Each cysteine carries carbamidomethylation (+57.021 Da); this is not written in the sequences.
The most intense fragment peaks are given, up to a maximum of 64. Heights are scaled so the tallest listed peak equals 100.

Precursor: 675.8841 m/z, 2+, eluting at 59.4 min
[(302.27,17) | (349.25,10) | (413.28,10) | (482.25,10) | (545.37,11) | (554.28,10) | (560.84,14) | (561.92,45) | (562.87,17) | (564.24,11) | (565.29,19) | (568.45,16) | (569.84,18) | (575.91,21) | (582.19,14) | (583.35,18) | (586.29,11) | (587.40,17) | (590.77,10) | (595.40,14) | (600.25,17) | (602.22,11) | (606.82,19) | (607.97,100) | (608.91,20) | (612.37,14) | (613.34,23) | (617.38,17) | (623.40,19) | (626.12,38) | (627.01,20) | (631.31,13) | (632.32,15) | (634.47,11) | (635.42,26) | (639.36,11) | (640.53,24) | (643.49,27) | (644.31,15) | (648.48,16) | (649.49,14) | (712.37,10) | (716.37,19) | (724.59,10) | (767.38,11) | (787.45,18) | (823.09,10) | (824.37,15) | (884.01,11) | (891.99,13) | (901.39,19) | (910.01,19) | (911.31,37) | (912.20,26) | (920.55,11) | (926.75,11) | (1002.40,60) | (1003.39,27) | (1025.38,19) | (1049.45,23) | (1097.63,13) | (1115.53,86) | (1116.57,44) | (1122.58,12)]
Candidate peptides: {"VK(+8.01)LTNAEGVEFK(+8.01)": "confident, 99%"}
Modifications: a heavy SILAC label on K2 and a heavy SILAC label on K12; Chemical formula: C48[13C]12H99N11[15N]4O19; Calculated monoisotopic mass: 1349.7526 Da; Mass error: +0.8 ppm; Cleavages seen: 9 of 11; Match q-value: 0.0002; Source protein: Signal recognition particle subunit SRP72 (SRP72, O76094); Residues: 286-297; Measured neutral mass: 1349.754 Da; Order not fixed by the main ion series: G8-V9, F11-K12
What each peak is:
ion	m/z
y2	302.27
b3	349.25
b5	564.24
y5	587.40
b6-H2O	617.38
y11 2+	626.12
b6	635.42
y6	716.37
y7	787.45
y8	901.39
b9	920.55
y9	1002.40
y9 iso1	1003.39
b10	1049.45
y10	1115.53
y10 iso1	1116.57

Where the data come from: This sample is of Homo sapiens origin. Recorded for this sample: strain: RPE-1; material: cell lysate; extract: GFP nanotrap immunoprecipitation; silac channels: GFP (light), GFP-SNX3 (medium), GFP-SNX12 (heavy). Protein digestion was performed with trypsin. For these measurements the instrument was LTQ Orbitrap Velos and fragmentation was done by CID. Fragment masses are of low resolution, good to about 0.5 m/z.